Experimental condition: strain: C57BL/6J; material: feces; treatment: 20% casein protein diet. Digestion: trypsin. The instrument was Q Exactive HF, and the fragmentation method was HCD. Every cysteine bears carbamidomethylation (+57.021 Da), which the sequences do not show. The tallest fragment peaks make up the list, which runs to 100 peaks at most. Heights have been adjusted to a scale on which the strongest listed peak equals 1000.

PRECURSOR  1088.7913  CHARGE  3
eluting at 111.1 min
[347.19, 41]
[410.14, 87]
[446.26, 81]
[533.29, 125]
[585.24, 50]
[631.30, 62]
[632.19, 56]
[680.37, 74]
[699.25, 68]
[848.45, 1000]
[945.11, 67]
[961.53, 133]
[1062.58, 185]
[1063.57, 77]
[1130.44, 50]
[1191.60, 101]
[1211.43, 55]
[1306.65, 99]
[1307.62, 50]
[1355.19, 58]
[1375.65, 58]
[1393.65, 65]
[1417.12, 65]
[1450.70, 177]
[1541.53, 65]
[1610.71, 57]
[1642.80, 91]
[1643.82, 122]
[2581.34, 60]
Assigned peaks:
m/z 347.19: y3
m/z 446.26: y4
m/z 533.29: y5
m/z 680.37: y6
m/z 848.45: y8
m/z 961.53: y9
m/z 1062.58: y10
m/z 1191.60: y11
m/z 1306.65: y12
m/z 1450.70: y14
m/z 1610.71: y15
m/z 410.14: b3
m/z 699.25: b6
m/z 1541.53: b13
m/z 1375.65: y13-H2O
m/z 631.30: PAFSVE internal
Best match: YDMMGTCSYTMAELCGSDETLPAFSVEAK - firm, 99%
Chemical formula: C137H210N32O50S5 | Precursor mass error: +1.3 ppm | Matched intensity: 74% | Backbone bonds with an ion: 14 of 28 | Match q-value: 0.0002 | Protein match: Mucin-2 (Fcgbp, E9Q9C6) | Location: 72-100 | Measured neutral mass: 3263.352 Da | Order taken from the database: Y1-M3, M4-T6, C7-E13, G16-S17, P22-A23, E27-K29